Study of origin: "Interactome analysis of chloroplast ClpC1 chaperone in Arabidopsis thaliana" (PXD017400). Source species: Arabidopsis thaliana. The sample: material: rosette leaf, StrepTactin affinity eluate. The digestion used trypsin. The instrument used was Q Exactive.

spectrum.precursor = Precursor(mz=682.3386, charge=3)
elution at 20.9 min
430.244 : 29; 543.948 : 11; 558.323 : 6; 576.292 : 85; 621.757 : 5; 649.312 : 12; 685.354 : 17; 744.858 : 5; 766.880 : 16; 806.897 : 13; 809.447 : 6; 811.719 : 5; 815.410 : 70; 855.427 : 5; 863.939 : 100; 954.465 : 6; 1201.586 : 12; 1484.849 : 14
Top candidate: GNFPPYGENFINHKPTGR
Chance of being right: 0.90
Formula: C93H133N27O26
Precursor error: +1.2 ppm
Intensity explained: 82%
Bond coverage: 6 of 17
Measured neutral mass: 2043.994 Da
Stretches of unproven order: G1-F3, G7-I11, N12-K14, P15-R18
Ions assigned: 430.244 is y4, 576.292 is y15+++, 685.354 is y12++, 766.880 is y13++, 806.897 is y14-NH3++, 809.447 is y7, 815.410 is y14++, 855.427 is y15-NH3++, 863.939 is y15++